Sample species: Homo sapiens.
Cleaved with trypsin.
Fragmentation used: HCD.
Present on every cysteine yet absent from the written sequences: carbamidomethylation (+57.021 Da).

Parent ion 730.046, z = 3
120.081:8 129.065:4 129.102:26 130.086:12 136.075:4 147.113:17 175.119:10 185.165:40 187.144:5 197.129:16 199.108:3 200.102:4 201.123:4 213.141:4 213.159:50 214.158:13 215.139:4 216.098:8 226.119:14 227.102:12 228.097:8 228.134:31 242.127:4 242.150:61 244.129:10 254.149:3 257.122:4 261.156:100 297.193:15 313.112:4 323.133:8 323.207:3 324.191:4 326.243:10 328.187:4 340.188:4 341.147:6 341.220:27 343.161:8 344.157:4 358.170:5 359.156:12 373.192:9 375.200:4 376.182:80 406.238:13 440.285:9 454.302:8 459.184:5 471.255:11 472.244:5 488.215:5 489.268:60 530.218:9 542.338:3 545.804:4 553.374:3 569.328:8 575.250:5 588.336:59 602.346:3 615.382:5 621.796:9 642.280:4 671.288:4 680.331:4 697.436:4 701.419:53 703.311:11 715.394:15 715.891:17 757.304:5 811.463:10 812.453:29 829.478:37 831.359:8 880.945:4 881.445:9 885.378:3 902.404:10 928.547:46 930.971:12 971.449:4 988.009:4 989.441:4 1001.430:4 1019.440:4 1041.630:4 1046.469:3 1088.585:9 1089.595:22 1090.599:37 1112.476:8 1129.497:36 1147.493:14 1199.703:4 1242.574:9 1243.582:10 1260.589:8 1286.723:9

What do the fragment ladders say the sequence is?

The 3+ precursor at m/z 730.046 corresponds to a neutral mass of 2187.116 Da.

y series, read from the C-terminus, starting from water plus a proton (19.018):
y1 147.113: +128.095 = K
y2 261.156: +114.043 = N
y3 376.182: +115.026 = possibly D
y4 489.268: +113.086 = L/I
y5 588.336: +99.068 = V
y6 701.419: +113.083 = L/I
y7 829.478: +128.059 = Q
y8 928.547: +99.069 = V
y9 1041.630: +113.083 = L/I
y11 1199.703: +158.073 = a mass that would fit A + S, or G + T
y12 1286.723: +87.020 = S
From the final y ion to the whole peptide (MH+): 901.40 = an unread stretch

b-ion ladder, read starting at the N-terminus, from a single proton (1.007):
b 129.065: +128.058 = a mass that would fit Q, or A + G
b 242.150: +113.085 = L/I
b 373.192: +131.042 = M
b 488.215: +115.023 = D
b 575.250: +87.035 = S
b 703.311: +128.061 = Q
b 831.359: +128.048 = Q
b 902.404: +71.045 = A
b 989.441: +87.037 = S
b 1260.589: +271.148 = a mass that would fit D + R

Partial sequence: [gap 128.058]LMDSQQAS[gap 158.073]LVQLVL[gap 115.026]NK. L is written for L/I.

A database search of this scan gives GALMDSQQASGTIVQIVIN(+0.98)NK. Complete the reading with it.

128.058 Da is GA, whose residues add up to 128.059.
158.073 Da is GT, whose residues add up to 158.069.
115.026 Da is N(+0.98), whose residues add up to 115.027.
Whole peptide: calculated 2187.121 Da, measured 2187.116.

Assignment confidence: 0.95
Assigned peaks: 147.113 is y1; 261.156 is y2; 376.182 is y3; 489.268 is y4; 588.336 is y5; 701.419 is y6; 829.478 is y7; 928.547 is y8; 1041.630 is y9; 1199.703 is y11; 1286.723 is y12; 129.065 is b2; 242.150 is b3; 373.192 is b4; 488.215 is b5; 575.250 is b6; 703.311 is b7; 831.359 is b8; 902.404 is b9; 989.441 is b10; 1260.589 is b13; 129.102 is y1-H2O; 130.086 is y1-NH3; 244.129 is y2-NH3; 358.170 is y3-H2O; 359.156 is y3-NH3; 471.255 is y4-H2O; 472.244 is y4-NH3; 812.453 is y7-NH3; 885.378 is b9-NH3; 1129.497 is b12-H2O; 1242.574 is b13-H2O; 214.158 is a3; 185.165 is internal-IV-CO; 187.144 is internal-TI-CO; 197.129 is internal-TI-H2O; 200.102 is internal-QA; 213.159 is internal-IV; 215.139 is internal-TI; 216.098 is internal-SQ; 228.134 is internal-VQ; 257.122 is internal-QQ; 326.243 is internal-IVI; 328.187 is internal-VIN(+0.98); 341.220 is internal-IVQ; 343.161 is internal-IN(+0.98)N; 344.157 is internal-SQQ; 440.285 is internal-VQIV; 454.302 is internal-IVQI; 459.184 is internal-DSQQ; 1243.582 is b13-H2O+i